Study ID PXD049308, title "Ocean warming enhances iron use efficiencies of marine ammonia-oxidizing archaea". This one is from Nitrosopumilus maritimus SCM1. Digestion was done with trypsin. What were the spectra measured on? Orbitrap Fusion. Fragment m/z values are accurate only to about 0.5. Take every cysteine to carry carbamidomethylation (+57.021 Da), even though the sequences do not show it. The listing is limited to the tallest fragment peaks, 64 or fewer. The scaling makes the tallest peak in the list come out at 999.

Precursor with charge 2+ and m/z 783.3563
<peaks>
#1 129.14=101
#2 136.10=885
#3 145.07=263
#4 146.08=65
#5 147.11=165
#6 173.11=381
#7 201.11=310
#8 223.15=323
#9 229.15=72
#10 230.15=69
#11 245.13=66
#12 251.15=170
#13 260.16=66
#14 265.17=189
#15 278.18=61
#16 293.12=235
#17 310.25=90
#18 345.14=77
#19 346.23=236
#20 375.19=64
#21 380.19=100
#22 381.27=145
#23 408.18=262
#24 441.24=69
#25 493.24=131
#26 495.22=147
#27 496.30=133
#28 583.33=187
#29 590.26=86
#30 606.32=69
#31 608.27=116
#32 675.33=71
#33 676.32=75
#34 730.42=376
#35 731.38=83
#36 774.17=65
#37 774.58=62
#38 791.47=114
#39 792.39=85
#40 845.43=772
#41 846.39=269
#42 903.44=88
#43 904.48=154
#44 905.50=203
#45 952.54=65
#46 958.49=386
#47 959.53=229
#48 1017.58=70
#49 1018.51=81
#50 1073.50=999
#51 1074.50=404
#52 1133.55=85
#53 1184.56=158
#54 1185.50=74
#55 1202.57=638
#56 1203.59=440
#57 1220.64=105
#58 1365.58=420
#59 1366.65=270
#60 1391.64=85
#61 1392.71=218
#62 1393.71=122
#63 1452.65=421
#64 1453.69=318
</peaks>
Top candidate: ISYEDIDFSDAYK
Certainty: 99%
Competing matches: none found
Modifications: none; Intensity explained: 71%; Bond coverage: 12 of 12; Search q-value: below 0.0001; Species: Nitrosopumilus maritimus
Fragment annotation: 147.11 = y1 +K, 310.25 = y2 +Y, 381.27 = y3 +A, 496.30 = y4 +D, 583.33 = y5 +S, 730.42 = y6 +F, 845.43 = y7 +D, 958.49 = y8 +I, 1073.50 = y9 +D, 1202.57 = y10 +E, 1365.58 = y11 +Y, 1452.65 = y12 +S, 201.11 = b2 +IS, 493.24 = b4 +YE, 608.27 = b5 +D, 129.14 = y1-H2O, 293.12 = y2-NH3, 1184.56 = y10-H2O, 346.23 = b3-H2O, 590.26 = b5-H2O, 173.11 = a2, 1391.64 = a12, 774.58 = parent-H2O 2+, 136.10 = imm. Y, 731.38 = y6 M+1, 846.39 = y7 M+1, 959.53 = y8 M+1, 1074.50 = y9 M+1, 1203.59 = y10 M+1, 1366.65 = y11 M+1, 1453.69 = y12 M+1